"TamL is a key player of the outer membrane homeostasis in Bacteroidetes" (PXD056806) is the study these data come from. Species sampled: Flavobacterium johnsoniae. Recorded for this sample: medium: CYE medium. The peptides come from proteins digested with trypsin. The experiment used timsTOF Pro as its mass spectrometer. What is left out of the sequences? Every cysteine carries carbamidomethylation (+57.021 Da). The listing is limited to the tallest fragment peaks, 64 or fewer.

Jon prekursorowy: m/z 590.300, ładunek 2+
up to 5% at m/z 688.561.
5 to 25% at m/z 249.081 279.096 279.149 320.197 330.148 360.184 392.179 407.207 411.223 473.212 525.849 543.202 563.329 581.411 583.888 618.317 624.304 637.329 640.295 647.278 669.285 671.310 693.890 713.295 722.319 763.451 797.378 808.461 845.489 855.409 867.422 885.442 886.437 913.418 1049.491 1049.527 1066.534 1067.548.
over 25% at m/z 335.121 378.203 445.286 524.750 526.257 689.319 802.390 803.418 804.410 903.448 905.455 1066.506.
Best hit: IYTLYDYTK [99%]
PTMs: none
Explained intensity: 43%
Bond coverage: 6 of 8
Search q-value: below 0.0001
Species: Flavobacterium johnsoniae
Order not fixed by the main ion series: Y7-K9
Annotated peaks: 411.223 = y3, 526.257 = y4, 689.319 = y5, 802.390 = y6, 903.448 = y7, 1066.506 = y8, 378.203 = b3, 671.310 = y5-18, 885.442 = y7-18, 1049.491 = y8-17, 524.750 = y8-18(2+), 279.096 = int(YD), 392.179 = int(LYD)